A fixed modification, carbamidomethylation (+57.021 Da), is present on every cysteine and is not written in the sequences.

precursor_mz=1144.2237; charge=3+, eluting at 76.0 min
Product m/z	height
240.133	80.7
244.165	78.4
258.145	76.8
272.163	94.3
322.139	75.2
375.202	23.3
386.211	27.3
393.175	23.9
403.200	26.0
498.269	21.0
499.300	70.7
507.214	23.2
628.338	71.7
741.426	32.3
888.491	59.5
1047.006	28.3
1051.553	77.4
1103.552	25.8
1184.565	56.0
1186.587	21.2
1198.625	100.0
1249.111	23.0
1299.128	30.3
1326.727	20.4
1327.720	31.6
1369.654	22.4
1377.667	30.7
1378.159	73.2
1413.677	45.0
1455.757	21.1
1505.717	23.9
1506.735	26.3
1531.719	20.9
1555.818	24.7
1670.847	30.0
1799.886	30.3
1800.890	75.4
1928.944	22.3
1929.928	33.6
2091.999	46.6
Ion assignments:
* 240.133 = b3-18
* 258.145 = b3
* 322.139 = internal-SYA
* 386.211 = y3
* 403.200 = b4-18
* 499.300 = y4
* 628.338 = y5
* 741.426 = y6
* 888.491 = y7
* 1051.553 = y8
* 1184.565 = y18(2+)
* 1198.625 = y9
* 1249.111 = y19(2+)
* 1326.727 = y10
* 1327.720 = y10+i
* 1377.667 = y22(2+)
* 1378.159 = y22(2+)+i
* 1505.717 = y25(2+)
* 1555.818 = y12
* 1670.847 = y13
* 1799.886 = y14
* 1928.944 = y15
* 2091.999 = y16
Peptide: AVSYANAGTVEYLYEEDTQKFYFLELNPR
Probability correct: 99%
Alternatives: none found
Mods: none
Molecular formula: C158H228N36O50
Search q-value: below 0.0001
Source protein: biotin carboxylase (PTTT1_LOCUS32699, A0A8J9T785)
Residues: 330-358
Organism: Phaeodactylum tricornutum
Order taken from the database: A1-S3, A5-A7, G8-V10, Y12-L13, T18-Q19, N27-R29

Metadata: Biological source: Phaeodactylum tricornutum. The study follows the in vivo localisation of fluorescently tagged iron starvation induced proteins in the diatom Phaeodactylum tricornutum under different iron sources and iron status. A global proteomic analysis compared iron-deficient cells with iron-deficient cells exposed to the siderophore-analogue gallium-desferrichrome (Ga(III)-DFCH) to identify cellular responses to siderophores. Experimental condition: material: cells. Digested with trypsin. Spectra from Q Exactive Plus.